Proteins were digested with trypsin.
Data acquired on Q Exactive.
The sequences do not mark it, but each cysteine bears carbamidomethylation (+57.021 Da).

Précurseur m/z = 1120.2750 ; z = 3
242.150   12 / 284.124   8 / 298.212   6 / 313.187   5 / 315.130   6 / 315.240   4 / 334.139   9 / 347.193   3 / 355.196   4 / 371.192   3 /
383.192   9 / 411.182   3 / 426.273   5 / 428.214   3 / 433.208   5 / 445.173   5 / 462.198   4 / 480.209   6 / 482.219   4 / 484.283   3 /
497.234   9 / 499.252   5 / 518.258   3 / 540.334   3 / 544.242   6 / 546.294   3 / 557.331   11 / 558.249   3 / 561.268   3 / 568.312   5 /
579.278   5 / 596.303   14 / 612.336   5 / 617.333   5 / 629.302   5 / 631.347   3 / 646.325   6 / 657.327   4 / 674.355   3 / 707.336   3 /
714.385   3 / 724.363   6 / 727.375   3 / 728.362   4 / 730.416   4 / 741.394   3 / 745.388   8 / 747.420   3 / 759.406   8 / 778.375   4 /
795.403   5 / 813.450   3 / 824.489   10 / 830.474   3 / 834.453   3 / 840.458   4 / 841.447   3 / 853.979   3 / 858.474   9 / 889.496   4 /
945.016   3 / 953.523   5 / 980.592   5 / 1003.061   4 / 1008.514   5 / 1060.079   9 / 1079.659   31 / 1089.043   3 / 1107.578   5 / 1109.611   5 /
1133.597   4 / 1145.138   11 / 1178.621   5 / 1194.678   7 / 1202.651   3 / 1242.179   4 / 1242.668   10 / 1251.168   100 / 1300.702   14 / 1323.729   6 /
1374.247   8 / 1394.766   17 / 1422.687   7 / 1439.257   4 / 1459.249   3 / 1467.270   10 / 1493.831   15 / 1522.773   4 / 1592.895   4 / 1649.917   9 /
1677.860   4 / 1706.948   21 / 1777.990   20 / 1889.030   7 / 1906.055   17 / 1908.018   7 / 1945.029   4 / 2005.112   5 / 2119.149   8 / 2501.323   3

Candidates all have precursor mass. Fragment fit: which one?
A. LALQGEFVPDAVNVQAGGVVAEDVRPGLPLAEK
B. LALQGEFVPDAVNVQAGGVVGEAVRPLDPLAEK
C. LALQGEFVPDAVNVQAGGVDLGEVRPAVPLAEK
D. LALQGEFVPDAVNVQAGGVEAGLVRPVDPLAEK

A. Matched b and y ions per candidate: 36 for A, 30 for B, 33 for C and 29 for D.

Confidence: 0.99
Peak labels: 1251.168 is y25++ | 1079.659 is y10 | 1706.948 is y17 | 1777.990 is y18 | 1906.055 is y19 | 1394.766 is y13 | 1493.831 is y14 | 1300.702 is y26++ | 596.303 is internal PDAVNV | 242.150 is internal LQ | 557.331 is y5 | 1145.138 is y23++ | 1242.668 is y25-NH3++ | 824.489 is y8 | 1467.270 is y29++ | 1060.079 is y21++ | 383.192 is internal VPDA | 334.139 is internal GEF | 497.234 is internal PDAVN | 858.474 is b8 | 1649.917 is y16 | 284.124 is internal PDA | 2119.149 is y21 | 1374.247 is y27++ | 759.406 is b7 | 1889.030 is y19-NH3 | 1194.678 is y11 | 298.212 is b3 | 1323.729 is y12 | 315.130 is internal QGE | 313.187 is internal ALQ | 953.523 is y19++ | 980.592 is y9 | 2005.112 is y20 | 433.208 is internal GEFV | 426.273 is b4 | 612.336 is b6 | 1109.611 is y22++ | 462.198 is internal QGEF | 889.496 is y18++ | 1242.179 is y25-H2O++ | 1522.773 is y30-NH3++ | 1003.061 is y20++ | 1592.895 is y15 | 840.458 is b8-H2O | 540.334 is y10++ | 747.420 is y14++ | 945.016 is y19-NH3++ | 1202.651 is y24++ | 853.979 is y17++ | 741.394 is b7-H2O | 428.214 is internal LQGE | 841.447 is b8-NH3 | 2501.323 is y25 | 347.193 is y3 | 830.474 is a8